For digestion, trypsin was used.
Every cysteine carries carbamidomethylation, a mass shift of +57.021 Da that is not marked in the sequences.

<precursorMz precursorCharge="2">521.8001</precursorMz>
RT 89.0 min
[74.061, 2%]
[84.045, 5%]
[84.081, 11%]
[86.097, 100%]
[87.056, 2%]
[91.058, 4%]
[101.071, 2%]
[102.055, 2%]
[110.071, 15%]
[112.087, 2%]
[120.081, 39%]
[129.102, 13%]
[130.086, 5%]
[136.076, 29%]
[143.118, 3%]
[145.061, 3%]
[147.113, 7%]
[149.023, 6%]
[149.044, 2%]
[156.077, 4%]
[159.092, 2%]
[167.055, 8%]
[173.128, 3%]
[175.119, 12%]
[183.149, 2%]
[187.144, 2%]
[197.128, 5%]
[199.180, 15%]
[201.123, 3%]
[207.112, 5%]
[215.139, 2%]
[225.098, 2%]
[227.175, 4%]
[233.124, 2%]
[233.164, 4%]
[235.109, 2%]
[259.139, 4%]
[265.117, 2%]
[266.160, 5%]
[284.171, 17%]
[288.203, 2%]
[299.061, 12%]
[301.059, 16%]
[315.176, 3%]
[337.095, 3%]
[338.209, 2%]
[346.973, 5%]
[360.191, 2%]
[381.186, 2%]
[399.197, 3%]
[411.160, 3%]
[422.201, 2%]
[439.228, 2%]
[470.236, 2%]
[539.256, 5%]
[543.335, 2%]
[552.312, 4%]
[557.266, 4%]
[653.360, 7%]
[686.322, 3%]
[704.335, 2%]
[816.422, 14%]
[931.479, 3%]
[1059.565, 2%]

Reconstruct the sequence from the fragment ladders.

Taking the precursor at m/z 521.8001 with its charge of 2+, we get a neutral mass of 1041.586 Da.

y ladder (C-terminus first), start = water + proton (19.018):
y1 175.119: +156.101 = R
y3 439.228: +264.109 = a gap that could be T + Y
y4 552.312: +113.084 = L/I
y5 653.360: +101.048 = T
y6 816.422: +163.062 = Y
From the end of the y ladder to the whole peptide (MH+): 226.17 = maybe L/I + L/I

Reading, N- to C-terminus: (226.17 Da)YTL(264.109 Da)R (unresolved stretches are given as masses). Mass does not tell L from I, so L stands for either.

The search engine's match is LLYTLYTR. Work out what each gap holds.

- LL: calculated 226.168, observed 226.17
- YT: calculated 264.111, observed 264.109
The whole peptide comes to 1041.586 Da, against 1041.586 measured.

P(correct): 98%
Peaks accounted for: [(74.061, "immonium T"), (86.097, "immonium L/I"), (112.087, "immonium R-NH3"), (136.076, "immonium Y"), (175.119, "y1"), (187.144, "internal TL-CO"), (197.128, "internal TL-H2O"), (199.180, "a2"), (215.139, "internal TL"), (227.175, "b2"), (259.139, "y2-NH3"), (265.117, "internal YT"), (422.201, "y3-NH3"), (439.228, "y3"), (552.312, "y4"), (653.360, "y5"), (816.422, "y6")]